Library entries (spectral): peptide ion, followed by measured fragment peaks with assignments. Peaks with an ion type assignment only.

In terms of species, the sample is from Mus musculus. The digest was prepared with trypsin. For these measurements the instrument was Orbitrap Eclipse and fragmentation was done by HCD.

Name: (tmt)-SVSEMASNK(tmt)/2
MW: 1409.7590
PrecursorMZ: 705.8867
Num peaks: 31
187.107 1 VS internal
217.082 3 SE internal
230.170 100 intact tag
289.207 17 a1+
317.202 33 b1+
348.122 2 SEM internal
376.276 16 y1+
388.275 14 a2+
398.260 2 b2-H2O+
416.270 15 b2+
473.292 3 y2-NH3+
475.307 4 a3+
485.292 3 b3-H2O+
490.318 7 y2+
503.302 14 b3+
577.350 10 y3+
604.350 14 a4+
614.334 4 b4-H2O+
632.345 31 b4+
648.387 8 y4+
735.390 5 a5+
763.385 16 b5+
779.427 5 y5+
806.427 2 a6+
834.422 8 b6+
893.458 1 a7+
908.469 2 y6+
921.453 3 b7+
995.501 4 y7+
1035.495 2 b8+
1094.569 1 y8+
Certainty: very high

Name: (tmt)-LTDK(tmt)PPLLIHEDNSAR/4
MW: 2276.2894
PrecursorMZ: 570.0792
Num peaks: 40
110.071 70 immonium H
158.092 7 y1-NH3+
175.119 22 y1+
229.129 3 y2-NH3+
230.170 73 intact tag
239.114 7 HE-CO internal
246.156 4 y2+
249.098 4 HE-H2O internal
251.150 5 IH internal
267.109 11 HE internal
308.197 4 PPL internal
315.259 8 a1+
333.188 5 y3+
343.254 15 b1+
364.125 3 HED-H2O internal
382.136 4 HED internal
414.683 22 y7++
421.281 4 PPLL internal
430.204 8 y4-NH3+
444.302 6 b2+
447.231 40 y4+
458.797 100 b4++
507.323 29 b5++
545.231 3 y5-NH3+
555.851 6 b6++
559.329 43 b3+
562.258 27 y5+
574.339 5 TDK(tmt) internal
612.392 67 b7++
665.455 4 K(tmt)PPL internal
668.934 33 b8++
673.289 6 y6-H2O+
691.300 53 y6+
725.476 6 b9++
725.977 6 b9++ M+1
811.334 5 y7-NH3+
828.359 41 y7+
916.586 4 b4+
941.442 12 y8+
1054.526 6 y9+
Certainty: very high

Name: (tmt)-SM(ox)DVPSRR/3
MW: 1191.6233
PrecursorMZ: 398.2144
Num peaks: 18
112.087 7 immonium R-NH3
158.092 5 y1-NH3+
175.119 27 y1+
230.170 100 intact tag
249.643 8 y4-NH3++
258.156 20 y4++
289.207 10 a1+
307.690 22 y5++
317.202 14 b1+
331.219 3 y2+
341.193 5 PSR internal
400.240 9 y3-H2O+
401.226 10 y3-NH3+
418.251 4 y3+
498.279 19 y4-NH3+
515.266 44 b3-CH4SO+
515.304 10 y4+
579.265 4 b3+
Certainty: very high

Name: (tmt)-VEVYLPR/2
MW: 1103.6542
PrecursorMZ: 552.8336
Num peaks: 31
112.087 5 immonium R-NH3
136.076 40 immonium Y
157.108 2 y1-H2O+
158.092 11 y1-NH3+
175.119 35 y1+
201.123 4 EV-CO internal
229.118 9 EV internal
230.170 75 intact tag
235.144 3 VY-CO internal
254.161 2 y2-H2O+
255.145 62 y2-NH3+
263.139 3 VY internal
272.172 30 y2+
301.243 21 a1+
329.238 22 b1+
368.229 9 y3-NH3+
374.171 3 EVY-H2O internal
385.256 7 y3+
392.181 8 EVY internal
430.286 10 a2+
458.281 76 b2+
529.354 17 a3+
548.319 10 y4+
557.349 100 b3+
647.386 29 y5+
692.417 20 a4+
720.412 95 b4+
758.419 3 y6-H2O+
776.429 28 y6+
805.501 6 a5+
833.496 28 b5+
Certainty: very high

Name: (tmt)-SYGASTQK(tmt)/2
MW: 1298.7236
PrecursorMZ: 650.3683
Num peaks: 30
136.076 3 immonium Y
221.092 2 YG internal
230.170 100 intact tag
289.207 12 a1+
292.129 2 YGA internal
317.202 23 b1+
376.276 21 y1+
452.270 9 a2+
462.255 2 b2-H2O+
480.265 10 b2+
487.308 3 y2-NH3+
504.334 9 y2+
537.287 16 b3+
580.329 10 a4+
605.382 8 y3+
608.324 15 b4+
641.364 2 precursor-H2O++
667.361 5 a5+
677.345 2 b5-H2O+
692.414 8 y4+
695.356 11 b5+
763.451 4 y5+
768.408 4 a6+
778.393 4 b6-H2O+
796.403 5 b6+
820.472 9 y6+
896.468 2 a7+
906.450 2 b7-H2O+
924.462 5 b7+
983.535 6 y7+
Certainty: very high

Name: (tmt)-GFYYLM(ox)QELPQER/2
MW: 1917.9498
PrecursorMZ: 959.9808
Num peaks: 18
120.081 15 immonium F
136.076 13 immonium Y
158.092 7 y1-NH3+
175.119 33 y1+
230.170 100 intact tag
259.197 6 a1+
287.192 20 b1+
355.161 7 PQE internal
406.265 23 a2+
434.260 19 b2+
512.246 12 y4-NH3+
529.272 12 y4+
569.328 12 a3+
597.323 17 b3+
642.356 9 y5+
732.390 11 a4+
760.385 12 b4+
873.469 8 b5+
Certainty: very high